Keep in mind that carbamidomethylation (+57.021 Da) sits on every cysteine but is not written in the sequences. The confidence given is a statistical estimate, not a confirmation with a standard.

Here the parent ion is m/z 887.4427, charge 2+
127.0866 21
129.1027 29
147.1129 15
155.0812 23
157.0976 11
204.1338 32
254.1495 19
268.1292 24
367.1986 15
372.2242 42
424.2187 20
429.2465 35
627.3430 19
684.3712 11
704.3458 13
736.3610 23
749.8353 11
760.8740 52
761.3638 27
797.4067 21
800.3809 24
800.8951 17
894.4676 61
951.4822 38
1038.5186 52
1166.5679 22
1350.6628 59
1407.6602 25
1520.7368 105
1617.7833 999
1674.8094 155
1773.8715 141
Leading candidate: VGPP[+15.9949]GPSGASGPP[+15.9949]GPTGPAGK
Conf.: 0.90
PTMs: oxidation on P4 and oxidation on P13; Calculated mass: 1772.8693 Da; Error: +0.9 ppm; Protein: Collagen, type I, alpha 1b precursor (col1a1b, Q6PEI9); Protein's organism: Danio rerio; Residues whose order the peaks leave open: P6-S7, G8-A9, P15-T16, P18-A19
Identified fragments:
127.0866 21 internal-GP-CO
129.1027 29 a2
147.1129 15 y1
155.0812 23 internal-GP
157.0976 11 b2
204.1338 32 y2
254.1495 19 b3
268.1292 24 internal-GPP[+15.9949]
367.1986 15 b4
372.2242 42 y4
424.2187 20 b5
429.2465 35 y5
627.3430 19 y7
684.3712 11 y8
704.3458 13 y17^2+
736.3610 23 b9
749.8353 11 ?
760.8740 52 y18^2+
761.3638 27 ?
797.4067 21 y9
800.3809 24 y19-H2O^2+
800.8951 17 ?
894.4676 61 y10
951.4822 38 y11
1038.5186 52 y12
1166.5679 22 y14
1350.6628 59 y16
1407.6602 25 ?
1520.7368 105 y18
1617.7833 999 y19
1674.8094 155 y20
1773.8715 141 p

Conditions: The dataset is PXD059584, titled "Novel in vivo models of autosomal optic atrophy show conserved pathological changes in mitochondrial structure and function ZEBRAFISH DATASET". This one is from Danio rerio. Recorded for this sample: material: larval heads. Protease used: trypsin. Measurements were performed with Q Exactive as the instrument. The software merged each recognised isotope cluster into one peak at charge 1.